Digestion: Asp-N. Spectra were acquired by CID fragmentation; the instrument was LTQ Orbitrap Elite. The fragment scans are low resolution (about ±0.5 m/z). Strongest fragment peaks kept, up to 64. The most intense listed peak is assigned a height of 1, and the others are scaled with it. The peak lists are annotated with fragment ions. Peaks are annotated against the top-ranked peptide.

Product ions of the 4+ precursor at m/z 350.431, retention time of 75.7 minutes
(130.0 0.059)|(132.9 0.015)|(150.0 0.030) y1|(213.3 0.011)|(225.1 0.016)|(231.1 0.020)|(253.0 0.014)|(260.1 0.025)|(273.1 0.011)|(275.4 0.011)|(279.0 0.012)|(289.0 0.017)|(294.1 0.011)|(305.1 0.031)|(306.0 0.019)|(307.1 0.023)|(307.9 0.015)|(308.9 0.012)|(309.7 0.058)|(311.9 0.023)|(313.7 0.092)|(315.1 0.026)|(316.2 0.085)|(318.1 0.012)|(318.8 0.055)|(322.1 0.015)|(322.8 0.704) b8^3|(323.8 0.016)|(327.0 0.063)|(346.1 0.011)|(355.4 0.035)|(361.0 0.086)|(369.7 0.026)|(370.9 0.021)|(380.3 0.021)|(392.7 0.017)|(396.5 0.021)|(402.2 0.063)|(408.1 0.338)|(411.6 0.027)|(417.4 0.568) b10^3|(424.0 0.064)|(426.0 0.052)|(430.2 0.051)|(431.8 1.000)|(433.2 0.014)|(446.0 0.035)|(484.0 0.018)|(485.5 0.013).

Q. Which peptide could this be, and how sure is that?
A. DHC[+57.0215]AKKLLPWM [probable]

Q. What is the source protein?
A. Fructose-bisphosphate aldolase (fba1, P36580), residues 108 to 118.

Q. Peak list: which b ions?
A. b8 and b10.